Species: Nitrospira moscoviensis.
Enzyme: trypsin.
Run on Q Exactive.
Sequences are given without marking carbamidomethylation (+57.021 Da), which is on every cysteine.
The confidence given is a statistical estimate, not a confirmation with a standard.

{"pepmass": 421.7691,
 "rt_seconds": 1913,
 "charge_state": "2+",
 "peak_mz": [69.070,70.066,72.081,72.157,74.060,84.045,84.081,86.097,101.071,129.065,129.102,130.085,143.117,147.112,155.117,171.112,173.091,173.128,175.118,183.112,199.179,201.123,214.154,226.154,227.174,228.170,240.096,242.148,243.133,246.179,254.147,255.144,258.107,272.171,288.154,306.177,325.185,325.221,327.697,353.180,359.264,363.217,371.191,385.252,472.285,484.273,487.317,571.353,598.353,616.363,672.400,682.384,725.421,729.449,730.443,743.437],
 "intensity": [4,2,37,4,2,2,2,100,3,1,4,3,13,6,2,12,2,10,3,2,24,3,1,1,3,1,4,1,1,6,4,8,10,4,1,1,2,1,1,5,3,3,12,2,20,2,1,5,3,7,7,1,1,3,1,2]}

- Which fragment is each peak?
  72.081 is imm. V, 84.045 is imm. E-H2O, 84.081 is imm. K-NH3, 86.097 is imm. L/I, 101.071 is imm. Q, 129.102 is y1-H2O, 130.085 is y1-NH3, 147.112 is y1, 199.179 is a2, 214.154 is int(QI-CO), 227.174 is b2, 228.170 is y2-H2O, 240.096 is int(EQ-H2O), 242.148 is int(QI), 243.133 is int(IE), 246.179 is y2, 258.107 is int(EQ), 353.180 is int(IEQ-H2O), 359.264 is y3, 371.191 is int(IEQ), 484.273 is b4, 487.317 is y4, 598.353 is y5-H2O, 616.363 is y5, 729.449 is y6

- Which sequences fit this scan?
  IIEQIVK
Confidence: near certain, 99%

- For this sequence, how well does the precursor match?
  A theoretical m/z of 421.7709 puts the error at -4.3 ppm.

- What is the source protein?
  Acetolactate synthase small subunit (ilvH, A0A0K2G8V2), residues 56 to 62.

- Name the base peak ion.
  m/z 86.097: imm. L/I, the immonium ion of leucine or isoleucine.